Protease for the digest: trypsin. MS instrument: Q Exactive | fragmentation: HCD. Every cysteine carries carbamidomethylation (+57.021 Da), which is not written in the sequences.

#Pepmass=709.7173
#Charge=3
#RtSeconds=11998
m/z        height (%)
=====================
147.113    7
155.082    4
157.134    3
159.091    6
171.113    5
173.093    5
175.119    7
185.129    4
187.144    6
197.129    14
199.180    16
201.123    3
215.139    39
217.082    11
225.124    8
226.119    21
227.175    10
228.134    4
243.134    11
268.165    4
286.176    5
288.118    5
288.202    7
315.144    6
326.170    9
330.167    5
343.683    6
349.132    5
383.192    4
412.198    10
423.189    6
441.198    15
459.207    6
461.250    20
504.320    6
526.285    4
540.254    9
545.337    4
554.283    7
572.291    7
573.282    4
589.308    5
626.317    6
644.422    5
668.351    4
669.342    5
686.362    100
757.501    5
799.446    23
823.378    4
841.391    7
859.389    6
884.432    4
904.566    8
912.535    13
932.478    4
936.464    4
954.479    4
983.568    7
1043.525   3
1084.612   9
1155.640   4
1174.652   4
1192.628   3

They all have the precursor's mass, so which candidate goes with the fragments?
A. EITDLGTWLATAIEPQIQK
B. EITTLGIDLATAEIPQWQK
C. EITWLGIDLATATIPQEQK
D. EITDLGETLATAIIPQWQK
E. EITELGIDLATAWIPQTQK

D
Counting the matched b and y ions gives 4 for A, 7 for B, 3 for C, 14 for D and 3 for E.

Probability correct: 99%
Ions assigned: 686.362 is y(5), 215.139 is a(2), 799.446 is y(6), 226.119 is internal-PQ, 461.250 is y(3), 199.180 is internal-II-28, 441.198 is b(4)-18, 912.535 is y(7), 217.082 is internal-TD, 243.134 is b(2), 227.175 is internal-II, 412.198 is internal-PQW, 326.170 is b(3)-18, 1084.612 is y(9), 540.254 is internal-PQWQ, 225.124 is b(2)-18, 554.283 is b(5)-18, 983.568 is y(8), 841.391 is b(8)-18, 147.113 is y(1), 572.291 is b(5), 315.144 is internal-QW, 343.683 is y(5)(2+), 459.207 is b(4), 159.091 is imm W, 286.176 is internal-TLA, 669.342 is y(5)-17, 173.093 is internal-AT, 171.113 is internal-LG, 589.308 is y(4), 330.167 is internal-ITD, 288.118 is internal-GET, 954.479 is b(9)-18, 155.082 is internal-AT-18, 268.165 is internal-TLA-18, 185.129 is internal-LA, 1155.640 is y(10), 157.134 is internal-LA-28, 1043.525 is b(10)